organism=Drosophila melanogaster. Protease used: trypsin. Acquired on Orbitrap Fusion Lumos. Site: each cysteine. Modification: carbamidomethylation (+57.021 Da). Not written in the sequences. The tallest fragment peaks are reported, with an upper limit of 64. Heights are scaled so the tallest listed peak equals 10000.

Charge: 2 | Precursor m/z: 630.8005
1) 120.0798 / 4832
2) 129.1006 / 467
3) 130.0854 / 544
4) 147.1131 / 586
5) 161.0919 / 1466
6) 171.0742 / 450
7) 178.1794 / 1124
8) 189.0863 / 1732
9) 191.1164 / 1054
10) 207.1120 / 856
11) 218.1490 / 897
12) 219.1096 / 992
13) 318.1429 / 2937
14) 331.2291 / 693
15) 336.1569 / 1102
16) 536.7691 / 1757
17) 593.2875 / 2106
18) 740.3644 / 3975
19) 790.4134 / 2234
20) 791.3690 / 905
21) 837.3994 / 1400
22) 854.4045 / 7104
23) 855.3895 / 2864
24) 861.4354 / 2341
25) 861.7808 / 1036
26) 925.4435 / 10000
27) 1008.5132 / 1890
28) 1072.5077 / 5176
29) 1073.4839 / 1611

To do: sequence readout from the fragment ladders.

The precursor has m/z 630.8005 and charge 2+, which gives a neutral mass of 1259.586 Da.

Start at 19.018 (water plus a proton) and follow the y series from the C-terminus:
y1 147.1131: +128.0953 = K
y2 218.1490: +71.0359 = A
y3 331.2291: +113.0801 = L/I
y5 593.2875: +262.0584 = a gap (could be D + M(+15.99), in either order)
y6 740.3644: +147.0769 = F
y7 854.4045: +114.0401 = N
y8 925.4435: +71.0390 = A
y9 1072.5077: +147.0642 = F
From the last y ion up to MH+: 188.09 = a gap (could be S + T, in either order)

b ions, from the N-terminus, starting at a proton (1.007):
b2 189.0863: +188.0790 = a gap (could be G + M, or S + T, in either order)
b3 336.1569: +147.0706 = F

These steps get as far as [gap 188.0790]FANF[gap 262.0584]LAK, leaving the gaps open. Mass does not tell L from I, so L stands for either.

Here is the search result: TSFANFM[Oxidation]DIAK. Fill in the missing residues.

188.0790: TS, 188.080 by calculation
262.0584: M[Oxidation]D, 262.062 by calculation
Whole peptide: calculated 1259.586 Da, measured 1259.586.

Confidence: 99%
Fragment ions:
y8	925.4435
y7	854.4045
y9	1072.5077
imm(F)	120.0798
y6	740.3644
b3-H2O	318.1429
y5	593.2875
y9-CH4SO	1008.5132
y9++	536.7691
b2	189.0863
a2	161.0919
b3	336.1569
y2	218.1490
y3	331.2291
y1	147.1131
y1-NH3	130.0854
y1-H2O	129.1006
b2-H2O	171.0742